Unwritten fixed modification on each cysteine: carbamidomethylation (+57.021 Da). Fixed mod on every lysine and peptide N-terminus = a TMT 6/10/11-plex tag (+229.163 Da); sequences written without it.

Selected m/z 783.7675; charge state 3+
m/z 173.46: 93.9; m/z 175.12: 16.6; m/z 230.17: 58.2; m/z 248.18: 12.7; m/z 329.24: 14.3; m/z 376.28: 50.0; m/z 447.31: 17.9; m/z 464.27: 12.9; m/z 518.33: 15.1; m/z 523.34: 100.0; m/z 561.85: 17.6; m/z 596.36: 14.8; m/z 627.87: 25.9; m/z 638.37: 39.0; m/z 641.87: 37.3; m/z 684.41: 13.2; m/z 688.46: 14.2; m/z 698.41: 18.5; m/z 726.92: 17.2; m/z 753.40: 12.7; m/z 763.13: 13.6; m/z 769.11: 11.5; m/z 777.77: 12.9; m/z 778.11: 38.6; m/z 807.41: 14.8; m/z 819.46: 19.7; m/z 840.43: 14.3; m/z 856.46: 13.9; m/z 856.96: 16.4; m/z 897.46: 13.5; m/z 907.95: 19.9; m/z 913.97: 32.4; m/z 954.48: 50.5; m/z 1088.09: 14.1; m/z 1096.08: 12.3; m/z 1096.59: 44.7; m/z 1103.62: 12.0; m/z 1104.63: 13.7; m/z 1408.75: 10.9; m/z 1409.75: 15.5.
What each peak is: {"376.28": "y_1 +K", "523.34": "y_2 +F", "638.37": "y_3 +N(deam)", "753.40": "y_4 +D", "840.43": "y_5 +S", "897.46": "y_6 +G", "954.48": "y_7 +G", "518.33": "b_5^2", "561.85": "b_6^2 +S", "641.87": "b_7^2 +C", "698.41": "b_8^2 +L", "726.92": "b_9^2 +G", "856.46": "b_12^2 +GSD", "913.97": "b_13^2 +N(deam)", "777.77": "p-H2O^3", "230.17": "intact tag", "856.96": "b_12^2 iso1"}
Candidate peptides:
#1 SKLTFSCLGGSDN(deam)FK (0.90)
Molecular formula: C96[13C]12H172N21[15N]3O31S
Monoisotopic mass: 2348.2655 Da
Backbone bonds with an ion: 10 of 14
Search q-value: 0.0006
Protein: Prostaglandin E synthase 3 (PTGES3, Q15185)
Position in protein: 34-48
Species: Homo sapiens
Precursor neutral mass: 2348.281 Da

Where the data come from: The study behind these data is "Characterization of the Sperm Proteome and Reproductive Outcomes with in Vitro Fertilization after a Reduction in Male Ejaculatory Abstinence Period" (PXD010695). This sample is of Homo sapiens origin. Sample conditions: material: sperm from semen; clinical group: normal. The protease used was trypsin. Instrument used: Orbitrap Fusion. Fragmentation used: HCD.